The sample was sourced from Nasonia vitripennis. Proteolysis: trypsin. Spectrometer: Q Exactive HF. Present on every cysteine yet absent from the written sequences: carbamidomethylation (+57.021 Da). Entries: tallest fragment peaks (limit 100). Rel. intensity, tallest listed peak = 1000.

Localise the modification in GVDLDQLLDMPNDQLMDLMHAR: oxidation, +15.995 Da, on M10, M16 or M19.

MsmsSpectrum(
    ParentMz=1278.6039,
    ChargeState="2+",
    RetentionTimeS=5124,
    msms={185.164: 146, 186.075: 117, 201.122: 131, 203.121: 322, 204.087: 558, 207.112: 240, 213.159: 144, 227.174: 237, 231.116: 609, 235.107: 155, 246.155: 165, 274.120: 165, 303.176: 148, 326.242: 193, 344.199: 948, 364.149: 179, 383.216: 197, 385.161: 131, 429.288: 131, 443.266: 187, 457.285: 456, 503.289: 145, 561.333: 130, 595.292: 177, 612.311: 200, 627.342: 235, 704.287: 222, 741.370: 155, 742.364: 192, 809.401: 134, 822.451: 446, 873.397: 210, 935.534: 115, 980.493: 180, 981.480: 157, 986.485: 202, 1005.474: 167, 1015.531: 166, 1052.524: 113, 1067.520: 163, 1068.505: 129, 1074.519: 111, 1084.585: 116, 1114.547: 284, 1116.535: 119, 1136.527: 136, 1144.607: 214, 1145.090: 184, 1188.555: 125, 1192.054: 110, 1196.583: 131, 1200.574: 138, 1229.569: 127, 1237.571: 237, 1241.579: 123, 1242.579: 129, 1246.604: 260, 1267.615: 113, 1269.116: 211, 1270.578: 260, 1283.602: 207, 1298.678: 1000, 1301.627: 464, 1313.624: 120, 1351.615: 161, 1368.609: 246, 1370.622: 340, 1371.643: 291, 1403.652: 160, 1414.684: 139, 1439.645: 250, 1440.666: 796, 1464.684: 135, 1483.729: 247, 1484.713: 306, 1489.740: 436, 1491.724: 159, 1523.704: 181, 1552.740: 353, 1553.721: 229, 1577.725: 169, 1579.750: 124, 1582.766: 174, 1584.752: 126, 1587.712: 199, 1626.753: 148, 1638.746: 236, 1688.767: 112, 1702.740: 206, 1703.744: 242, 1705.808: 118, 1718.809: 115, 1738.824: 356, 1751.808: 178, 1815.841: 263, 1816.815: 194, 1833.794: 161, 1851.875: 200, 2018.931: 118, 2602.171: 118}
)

The modification is placed on M10, which gives GVDLDQLLDM(ox)PNDQLMDLMHAR. Placement on M10 fits y7 at 873.397, y9 at 1114.547 and y12 at 1440.666; placement on M16 does not. The site that agrees with y5 at 627.342, y9 at 1114.547 and y12 at 1440.666 is M10 and not M19.

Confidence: firm
Matched peaks:
| m/z | ion |
|---|---|
| 246.155 | y2 |
| 383.216 | y3 |
| 627.342 | y5 |
| 741.370 | b7 |
| 742.364 | y6 |
| 873.397 | y7 |
| 986.485 | y8 |
| 1052.524 | b10-CH4SO |
| 1114.547 | y9 |
| 1116.535 | b10 |
| 1192.054 | y20-NH3^2 |
| 1200.574 | y20^2 |
| 1229.569 | y10 |
| 1241.579 | y21-NH3^2 |
| 1246.604 | parent-CH4SO^2 |
| 1440.666 | y12 |
| 1523.704 | y13-CH4SO |
| 1587.712 | y13 |
| 1702.740 | y14 |
| 1703.744 | y14 isotope |
| 1751.808 | y15-CH4SO |
| 1815.841 | y15 |